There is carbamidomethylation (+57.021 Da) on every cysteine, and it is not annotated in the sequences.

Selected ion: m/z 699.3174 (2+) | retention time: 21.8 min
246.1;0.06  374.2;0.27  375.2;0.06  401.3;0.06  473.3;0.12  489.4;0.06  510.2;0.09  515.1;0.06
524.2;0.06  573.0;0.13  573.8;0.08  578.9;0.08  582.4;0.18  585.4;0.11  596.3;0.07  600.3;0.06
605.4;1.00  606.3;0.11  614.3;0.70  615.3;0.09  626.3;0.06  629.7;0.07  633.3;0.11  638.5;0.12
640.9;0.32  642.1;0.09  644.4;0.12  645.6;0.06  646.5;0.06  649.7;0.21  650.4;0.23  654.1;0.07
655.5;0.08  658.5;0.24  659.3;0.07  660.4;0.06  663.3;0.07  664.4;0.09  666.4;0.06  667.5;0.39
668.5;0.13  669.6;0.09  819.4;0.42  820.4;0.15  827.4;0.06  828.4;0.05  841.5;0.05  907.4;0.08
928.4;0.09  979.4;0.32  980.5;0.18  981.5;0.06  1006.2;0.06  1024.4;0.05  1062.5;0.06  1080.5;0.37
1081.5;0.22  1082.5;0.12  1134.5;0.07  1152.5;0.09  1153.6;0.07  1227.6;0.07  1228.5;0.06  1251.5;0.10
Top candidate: VAM[Oxidation]TCEGCVGAVK
Certainty: confident
Formula: C55H96N16O20S3 | Backbone bonds with an ion: 10 of 12 | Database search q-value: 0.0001 | Protein match: Copper transport protein ATX1 (ATX1, Q94BT9) | Residues: 9-21 | Measured neutral mass: 1396.620 Da | Order not fixed by the main ion series: E6-G7, G10-A11
Marked peaks: 605.4 [y11-H2O 2+]; 614.3 [y11 2+]; 819.4 [y8]; 1080.5 [y10]; 979.4 [y9]; 640.9 [y12-H2O 2+]; 374.2 [y4]; 1081.5 [y10 isotope]; 649.7 [y12 2+]; 980.5 [y9 isotope]; 820.4 [y8 isotope]; 473.3 [y5]; 633.3 [y6]; 1251.5 [b12]; 1152.5 [b11]; 907.4 [b8-H2O]; 1227.6 [y11]; 1134.5 [b11-H2O]; 1153.6 [b11 isotope]; 375.2 [y4 isotope]; 1062.5 [y10-H2O]; 1228.5 [y11 isotope]; 246.1 [y2]; 1024.4 [b9]

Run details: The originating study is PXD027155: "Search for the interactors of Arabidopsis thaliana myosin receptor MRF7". Sample organism: Arabidopsis thaliana. Conditions of this sample: strain: Col-0; material: whole seedlings; genotype: overexpression of GFP-MRF7; treatment: GFP-Trap pull-down; time: 2 weeks; medium: half-strength MS agar; extract: GFP-Trap co-immunoprecipitate, in-gel trypsin digest. For digestion, trypsin was used. Recorded with CID fragmentation (instrument: LTQ Orbitrap Velos). Low-resolution MS/MS; allow 0.5 m/z on fragment masses.